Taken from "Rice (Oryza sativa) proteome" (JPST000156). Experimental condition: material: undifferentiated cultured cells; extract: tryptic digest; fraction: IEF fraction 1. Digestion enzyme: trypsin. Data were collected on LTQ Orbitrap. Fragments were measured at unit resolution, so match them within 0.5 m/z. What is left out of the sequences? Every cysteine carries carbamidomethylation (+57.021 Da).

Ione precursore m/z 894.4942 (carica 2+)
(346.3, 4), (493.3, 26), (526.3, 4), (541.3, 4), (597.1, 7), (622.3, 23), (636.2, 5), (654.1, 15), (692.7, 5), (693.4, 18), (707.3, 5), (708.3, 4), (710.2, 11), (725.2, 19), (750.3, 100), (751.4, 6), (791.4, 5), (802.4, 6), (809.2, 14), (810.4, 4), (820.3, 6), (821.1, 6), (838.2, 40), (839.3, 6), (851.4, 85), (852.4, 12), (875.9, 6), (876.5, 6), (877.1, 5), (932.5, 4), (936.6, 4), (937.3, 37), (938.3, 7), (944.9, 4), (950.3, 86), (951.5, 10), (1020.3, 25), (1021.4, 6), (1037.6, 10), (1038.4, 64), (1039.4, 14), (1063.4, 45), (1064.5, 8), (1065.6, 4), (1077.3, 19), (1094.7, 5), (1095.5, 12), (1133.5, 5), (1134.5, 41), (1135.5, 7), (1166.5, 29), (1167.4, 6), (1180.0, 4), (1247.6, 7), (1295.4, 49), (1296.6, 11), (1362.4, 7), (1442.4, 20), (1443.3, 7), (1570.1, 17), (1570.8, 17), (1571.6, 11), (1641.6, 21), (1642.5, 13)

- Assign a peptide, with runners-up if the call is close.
  ALLQDIAIVTGAEFQAK [99%]

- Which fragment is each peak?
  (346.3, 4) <unknown>, (493.3, 26) <y4>, (526.3, 4) <unknown>, (541.3, 4) <b5>, (597.1, 7) <unknown>, (622.3, 23) <y5>, (636.2, 5) <b6-H2O>, (654.1, 15) <b6>, (692.7, 5) <unknown>, (693.4, 18) <y6>, (707.3, 5) <b7-H2O>, (708.3, 4) <unknown>, (710.2, 11) <unknown>, (725.2, 19) <b7>, (750.3, 100) <y7>, (751.4, 6) <y7 isotope>, (791.4, 5) <unknown>, (802.4, 6) <y15 2+>, (809.2, 14) <unknown>, (810.4, 4) <unknown>, (820.3, 6) <b8-H2O>, (821.1, 6) <unknown>, (838.2, 40) <b8>, (839.3, 6) <b8 isotope>, (851.4, 85) <y8>, (852.4, 12) <y8 isotope>, (875.9, 6) <unknown>, (876.5, 6) <unknown>, (877.1, 5) <unknown>, (932.5, 4) <y9-H2O>, (936.6, 4) <unknown>, (937.3, 37) <b9>, (938.3, 7) <b9 isotope>, (944.9, 4) <unknown>, (950.3, 86) <y9>, (951.5, 10) <y9 isotope>, (1020.3, 25) <b10-H2O>, (1021.4, 6) <unknown>, (1037.6, 10) <unknown>, (1038.4, 64) <b10>, (1039.4, 14) <b10 isotope>, (1063.4, 45) <y10>, (1064.5, 8) <y10 isotope>, (1065.6, 4) <unknown>, (1077.3, 19) <b11-H2O>, (1094.7, 5) <unknown>, (1095.5, 12) <b11>, (1133.5, 5) <unknown>, (1134.5, 41) <y11>, (1135.5, 7) <y11 isotope>, (1166.5, 29) <b12>, (1167.4, 6) <b12 isotope>, (1180.0, 4) <unknown>, (1247.6, 7) <y12>, (1295.4, 49) <b13>, (1296.6, 11) <b13 isotope>, (1362.4, 7) <unknown>, (1442.4, 20) <b14>, (1443.3, 7) <b14 isotope>, (1570.1, 17) <unknown>, (1570.8, 17) <b15>, (1571.6, 11) <b15 isotope>, (1641.6, 21) <b16>, (1642.5, 13) <b16 isotope>

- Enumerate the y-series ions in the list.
  y4, y5, y6, y7, y8, y9, y10, y11, y12 and y15.

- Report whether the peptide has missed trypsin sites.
  It has none.